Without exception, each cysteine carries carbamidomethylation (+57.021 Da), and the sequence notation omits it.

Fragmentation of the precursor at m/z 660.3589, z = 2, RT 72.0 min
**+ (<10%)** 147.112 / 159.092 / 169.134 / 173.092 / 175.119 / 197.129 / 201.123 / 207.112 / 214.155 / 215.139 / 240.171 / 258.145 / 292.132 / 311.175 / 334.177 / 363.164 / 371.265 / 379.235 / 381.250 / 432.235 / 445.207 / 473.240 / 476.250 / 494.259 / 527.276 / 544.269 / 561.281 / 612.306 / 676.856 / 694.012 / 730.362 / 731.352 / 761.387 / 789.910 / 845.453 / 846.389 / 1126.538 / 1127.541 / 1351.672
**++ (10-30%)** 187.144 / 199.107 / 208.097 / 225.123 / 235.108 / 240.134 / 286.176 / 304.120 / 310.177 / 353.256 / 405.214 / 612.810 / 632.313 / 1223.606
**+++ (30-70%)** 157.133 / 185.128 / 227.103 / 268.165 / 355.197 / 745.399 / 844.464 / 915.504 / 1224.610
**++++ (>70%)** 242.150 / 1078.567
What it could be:
#1 LQYAVIAEAWR [almost certain]
PTMs: none
Calculated monoisotopic mass: 1318.7034 Da
Bonds covered: 8 of 10
Protein match: Lambda-crystallin homolog (CRYL1, Q8SPX7)
Residues: 201-211
Organism: Bos taurus
Neutral mass: 1318.703 Da
Peaks accounted for:
| m/z | ion |
|---|---|
| 175.119 | y1 |
| 432.235 | y3 |
| 561.281 | y4 |
| 632.313 | y5 |
| 745.399 | y6 |
| 844.464 | y7 |
| 915.504 | y8 |
| 1078.567 | y9 |
| 242.150 | b2 |
| 405.214 | b3 |
| 476.250 | b4 |
| 225.123 | b2-NH3 |
| 214.155 | a2 |
| 157.133 | IA-CO internal |
| 185.128 | IA internal |
| 207.112 | YA-CO internal |
| 235.108 | YA internal |
| 292.132 | QY internal |
| 334.177 | YAV internal |
| 363.164 | QYA internal |
| 159.092 | immonium W |

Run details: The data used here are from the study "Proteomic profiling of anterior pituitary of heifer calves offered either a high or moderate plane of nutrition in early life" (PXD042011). Origin (species): Bos taurus. Sample conditions: material: anterior pituitary; time: 21 weeks of age. Enzymatic digestion was performed using trypsin. Fragmentation was carried out by HCD, with Q Exactive HF as the instrument.